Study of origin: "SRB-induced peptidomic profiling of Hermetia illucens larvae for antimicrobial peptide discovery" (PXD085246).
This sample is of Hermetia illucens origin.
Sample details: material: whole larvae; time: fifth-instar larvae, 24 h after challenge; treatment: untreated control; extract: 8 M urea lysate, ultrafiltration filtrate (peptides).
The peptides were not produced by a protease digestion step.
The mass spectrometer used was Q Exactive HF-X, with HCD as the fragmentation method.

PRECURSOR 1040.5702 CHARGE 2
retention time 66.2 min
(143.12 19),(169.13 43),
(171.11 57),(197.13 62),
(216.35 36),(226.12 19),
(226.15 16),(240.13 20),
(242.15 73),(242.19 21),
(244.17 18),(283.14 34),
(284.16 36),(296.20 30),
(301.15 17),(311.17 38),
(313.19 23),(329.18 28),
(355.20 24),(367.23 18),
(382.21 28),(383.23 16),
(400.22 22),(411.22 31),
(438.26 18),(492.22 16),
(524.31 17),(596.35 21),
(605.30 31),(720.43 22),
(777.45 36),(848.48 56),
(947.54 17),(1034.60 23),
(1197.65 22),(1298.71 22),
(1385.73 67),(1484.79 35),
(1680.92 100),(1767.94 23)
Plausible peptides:
1. VAAASPVVSTYSVAGPVLKTY | 99%
PTMs: none
Elemental formula: C96H154N22O29
Theoretical neutral mass: 2079.1252 Da
Precursor mass error: +0.3 ppm
Protein: Uncharacterized protein (HERILL_LOCUS5729, A0A7R8YRH1)
Residues: 106-126
Species: Hermetia illucens
Neutral mass: 2079.126 Da
Peaks accounted for:
143.12	a2
169.13	int. PV-CO
171.11	b2
197.13	int. PV
226.12	int. AGP
242.15	b3
242.19	int. LK
284.16	int. SPV
296.20	int. PVV
301.15	int. AAAS
313.19	b4
355.20	int. ASPV
367.23	int. GPVL
382.21	b5-H2O
383.23	int. SPVV
400.22	b5
411.22	y3
524.31	y4
596.35	b7
720.43	y6
777.45	y7
848.48	y8
1034.60	y10
1197.65	y11
1298.71	y12
1385.73	y13
1484.79	y14
1680.92	y16
1767.94	y17